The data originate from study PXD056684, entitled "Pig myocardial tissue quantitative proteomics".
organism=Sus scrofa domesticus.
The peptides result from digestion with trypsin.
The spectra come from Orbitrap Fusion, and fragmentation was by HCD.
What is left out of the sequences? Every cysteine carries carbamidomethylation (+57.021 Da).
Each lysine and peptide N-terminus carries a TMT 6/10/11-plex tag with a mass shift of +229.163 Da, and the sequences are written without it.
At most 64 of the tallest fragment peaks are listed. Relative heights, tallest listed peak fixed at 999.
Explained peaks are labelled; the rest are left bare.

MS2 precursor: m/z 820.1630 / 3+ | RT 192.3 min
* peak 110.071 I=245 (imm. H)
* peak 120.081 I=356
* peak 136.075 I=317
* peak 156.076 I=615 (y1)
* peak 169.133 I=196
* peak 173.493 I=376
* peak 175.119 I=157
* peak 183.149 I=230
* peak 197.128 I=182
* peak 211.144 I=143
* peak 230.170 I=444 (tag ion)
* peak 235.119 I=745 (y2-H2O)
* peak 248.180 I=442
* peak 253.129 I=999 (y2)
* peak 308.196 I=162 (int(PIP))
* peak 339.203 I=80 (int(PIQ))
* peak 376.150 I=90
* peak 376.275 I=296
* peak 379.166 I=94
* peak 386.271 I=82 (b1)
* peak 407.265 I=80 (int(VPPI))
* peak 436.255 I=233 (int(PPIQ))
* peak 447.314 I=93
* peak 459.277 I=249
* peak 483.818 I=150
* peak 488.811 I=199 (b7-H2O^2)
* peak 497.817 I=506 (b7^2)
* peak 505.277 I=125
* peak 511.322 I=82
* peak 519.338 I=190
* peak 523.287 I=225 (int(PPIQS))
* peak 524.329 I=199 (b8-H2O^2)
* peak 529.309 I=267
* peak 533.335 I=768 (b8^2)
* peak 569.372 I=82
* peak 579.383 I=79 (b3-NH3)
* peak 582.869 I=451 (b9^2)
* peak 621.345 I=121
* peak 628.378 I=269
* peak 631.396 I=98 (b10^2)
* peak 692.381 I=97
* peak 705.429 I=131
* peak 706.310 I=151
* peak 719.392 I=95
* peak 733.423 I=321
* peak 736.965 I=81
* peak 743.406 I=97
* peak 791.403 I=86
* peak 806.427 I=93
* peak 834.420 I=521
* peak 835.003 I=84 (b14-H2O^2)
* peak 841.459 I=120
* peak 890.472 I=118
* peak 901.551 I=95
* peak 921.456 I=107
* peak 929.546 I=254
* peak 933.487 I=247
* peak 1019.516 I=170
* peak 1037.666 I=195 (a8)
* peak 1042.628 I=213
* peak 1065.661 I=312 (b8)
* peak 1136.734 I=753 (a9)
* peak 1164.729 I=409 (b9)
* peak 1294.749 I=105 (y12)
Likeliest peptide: RPIPISTAVPPIQSPLPVIPH 90%
Mods: only the fixed ones | Formula: C113[13C]4H193N28[15N]O28 | Calculated monoisotopic mass: 2457.4674 Da | Share of listed intensity explained: 52% | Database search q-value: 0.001